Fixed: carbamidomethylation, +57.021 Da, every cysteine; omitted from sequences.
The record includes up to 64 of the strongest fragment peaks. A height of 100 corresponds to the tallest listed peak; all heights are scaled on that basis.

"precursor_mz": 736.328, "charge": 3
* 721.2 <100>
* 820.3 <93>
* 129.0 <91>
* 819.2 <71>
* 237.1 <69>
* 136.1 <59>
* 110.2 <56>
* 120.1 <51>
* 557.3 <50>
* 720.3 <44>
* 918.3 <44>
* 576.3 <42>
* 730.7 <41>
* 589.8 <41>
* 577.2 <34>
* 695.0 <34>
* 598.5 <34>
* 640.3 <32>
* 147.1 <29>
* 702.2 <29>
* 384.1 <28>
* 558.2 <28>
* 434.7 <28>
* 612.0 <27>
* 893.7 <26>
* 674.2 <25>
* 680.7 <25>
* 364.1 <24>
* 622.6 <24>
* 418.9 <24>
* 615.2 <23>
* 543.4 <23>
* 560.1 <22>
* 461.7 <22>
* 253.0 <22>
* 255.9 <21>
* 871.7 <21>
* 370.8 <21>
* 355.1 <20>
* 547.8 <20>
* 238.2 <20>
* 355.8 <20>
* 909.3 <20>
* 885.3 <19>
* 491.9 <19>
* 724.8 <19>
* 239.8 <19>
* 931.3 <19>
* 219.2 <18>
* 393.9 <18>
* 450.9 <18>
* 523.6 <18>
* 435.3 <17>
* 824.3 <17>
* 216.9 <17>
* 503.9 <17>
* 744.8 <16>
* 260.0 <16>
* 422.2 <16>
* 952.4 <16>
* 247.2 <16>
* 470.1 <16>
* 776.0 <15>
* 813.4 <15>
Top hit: KGDCDKTYGSEFVYSDHAK (99%)
Mods: only the fixed ones
Chemical formula: C95H139N25O34S
Matched intensity: 32%
Backbone bonds with an ion: 7 of 18
Residues whose order the peaks leave open: K1-D5, K6-F12, H17-A18
Marked peaks:
110.2 → H immonium
120.1 → F immonium
129.0 → y1-H2O+
136.1 → Y immonium
147.1 → y1+
355.1 → y3+
470.1 → y4+
557.3 → y5+
576.3 → b5+
695.0 → b12++
720.3 → y6+
730.7 → p-H2O+++
744.8 → b13++
819.2 → y7+

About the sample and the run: Digestion protease: trypsin. The experiment used Orbitrap Fusion Lumos as its mass spectrometer. MS2 resolution: low (0.5 m/z tolerance).